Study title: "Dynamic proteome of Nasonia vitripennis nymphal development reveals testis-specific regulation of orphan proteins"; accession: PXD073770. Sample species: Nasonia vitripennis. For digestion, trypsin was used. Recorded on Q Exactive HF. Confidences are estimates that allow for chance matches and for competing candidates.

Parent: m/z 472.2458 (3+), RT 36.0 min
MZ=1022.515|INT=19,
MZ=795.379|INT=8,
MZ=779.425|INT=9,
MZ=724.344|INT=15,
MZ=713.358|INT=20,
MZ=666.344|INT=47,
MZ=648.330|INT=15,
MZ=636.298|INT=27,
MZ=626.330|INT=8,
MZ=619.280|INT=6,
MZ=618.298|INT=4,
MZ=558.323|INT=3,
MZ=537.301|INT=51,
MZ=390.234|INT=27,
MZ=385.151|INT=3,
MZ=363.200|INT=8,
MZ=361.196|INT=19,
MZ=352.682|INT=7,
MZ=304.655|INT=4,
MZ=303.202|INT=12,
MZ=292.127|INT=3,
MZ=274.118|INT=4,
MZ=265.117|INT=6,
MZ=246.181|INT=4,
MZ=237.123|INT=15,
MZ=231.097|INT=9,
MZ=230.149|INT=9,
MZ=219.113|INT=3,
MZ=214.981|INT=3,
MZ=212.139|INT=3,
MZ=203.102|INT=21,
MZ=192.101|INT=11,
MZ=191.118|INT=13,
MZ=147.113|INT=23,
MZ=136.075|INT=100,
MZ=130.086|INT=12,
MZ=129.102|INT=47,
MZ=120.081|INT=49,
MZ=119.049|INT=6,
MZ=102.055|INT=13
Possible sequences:
#1 YTKNELEFSGVK	0.99
Precursor error: +1.1 ppm | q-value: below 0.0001 | Species: Nasonia vitripennis | Neutral mass: 1413.716 Da | Order taken from the database: N4-E5
Assignments:
- 102.055: Imm-E
- 120.081: Imm-F
- 129.102: y1-H2O+
- 130.086: y1-NH3+
- 136.075: Imm-Y
- 147.113: y1+
- 212.139: internal TK-H2O
- 230.149: internal TK
- 237.123: a2+
- 246.181: y2+
- 265.117: b2+
- 274.118: internal FSG-H2O
- 292.127: internal FSG
- 303.202: y3+
- 390.234: y4+
- 537.301: y5+
- 626.330: y11++
- 636.298: b5+
- 648.330: y6-H2O+
- 666.344: y6+
- 779.425: y7+
- 1022.515: y9+